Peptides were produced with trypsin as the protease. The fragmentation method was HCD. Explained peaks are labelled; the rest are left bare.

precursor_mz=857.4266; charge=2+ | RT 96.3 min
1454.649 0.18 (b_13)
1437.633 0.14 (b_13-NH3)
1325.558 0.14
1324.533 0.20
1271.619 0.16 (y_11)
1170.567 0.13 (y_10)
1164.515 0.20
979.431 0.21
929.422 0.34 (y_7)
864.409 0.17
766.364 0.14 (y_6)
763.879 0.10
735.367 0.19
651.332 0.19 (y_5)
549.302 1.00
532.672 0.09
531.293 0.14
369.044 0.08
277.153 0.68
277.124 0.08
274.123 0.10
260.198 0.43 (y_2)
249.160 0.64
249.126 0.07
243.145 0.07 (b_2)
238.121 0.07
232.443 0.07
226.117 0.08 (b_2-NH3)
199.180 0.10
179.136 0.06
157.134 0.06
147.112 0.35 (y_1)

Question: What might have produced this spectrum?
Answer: KNEATGALYDFEDIK (90%)
Probable second peptide in the scan: YIIC[Carbamidomethyl]NADEGEPGTFK (2+, m/z 857.39): 277.153 = b_2, 549.302 = y_5, 735.367 = y_7, 864.409 = y_8, 1164.515 = y_11